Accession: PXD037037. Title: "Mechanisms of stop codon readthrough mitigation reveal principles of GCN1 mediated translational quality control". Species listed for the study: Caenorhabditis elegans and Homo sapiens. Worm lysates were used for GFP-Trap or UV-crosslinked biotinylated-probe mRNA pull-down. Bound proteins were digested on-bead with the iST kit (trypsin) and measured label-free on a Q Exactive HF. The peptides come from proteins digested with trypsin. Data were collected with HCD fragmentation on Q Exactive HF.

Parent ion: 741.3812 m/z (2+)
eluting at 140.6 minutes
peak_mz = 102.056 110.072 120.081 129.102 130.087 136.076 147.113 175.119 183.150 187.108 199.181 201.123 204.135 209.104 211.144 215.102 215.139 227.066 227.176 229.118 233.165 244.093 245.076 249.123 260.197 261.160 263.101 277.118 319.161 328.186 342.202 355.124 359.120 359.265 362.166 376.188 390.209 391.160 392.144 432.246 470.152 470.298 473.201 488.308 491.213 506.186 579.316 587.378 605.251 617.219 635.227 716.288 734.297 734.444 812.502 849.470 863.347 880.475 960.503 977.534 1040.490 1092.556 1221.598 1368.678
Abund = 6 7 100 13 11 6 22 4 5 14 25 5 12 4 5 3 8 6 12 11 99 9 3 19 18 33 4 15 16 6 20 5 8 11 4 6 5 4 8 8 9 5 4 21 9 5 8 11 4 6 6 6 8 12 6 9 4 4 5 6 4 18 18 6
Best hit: IFEDQDFVEVLK (very strong)
Mods: none | Elemental formula: C69H104N14O22 | Calculated monoisotopic mass: 1480.7450 Da | Error: +1.9 ppm | Intensity explained: 73% | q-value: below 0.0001 | Species: Caenorhabditis elegans | Neutral mass: 1480.748 Da | Residues the ladder does not order: none
Marked peaks: 120.081 [immonium F], 233.165 [a2], 261.160 [b2], 147.113 [y1], 488.308 [y4], 342.202 [internal EVL], 249.123 [internal FE-CO], 1221.598 [y10], 1092.556 [y9], 260.197 [y2], 277.118 [internal FE], 129.102 [y1-H2O], 734.444 [y6], 229.118 [internal VE], 359.265 [y3], 130.087 [y1-NH3], 587.378 [y5], 244.093 [internal DQ], 849.470 [y7], 491.213 [internal DFVE], 359.120 [internal DQD], 392.144 [internal FED], 376.188 [internal FVE], 1368.678 [y11], 977.534 [y8], 328.186 [internal VEV], 227.066 [internal ED-H2O], 102.056 [immonium E], 960.503 [y8-NH3], 506.186 [internal DQDF], 470.298 [y4-H2O], 201.123 [internal VE-CO], 263.101 [internal DF], 391.160 [internal QDF], 245.076 [internal ED]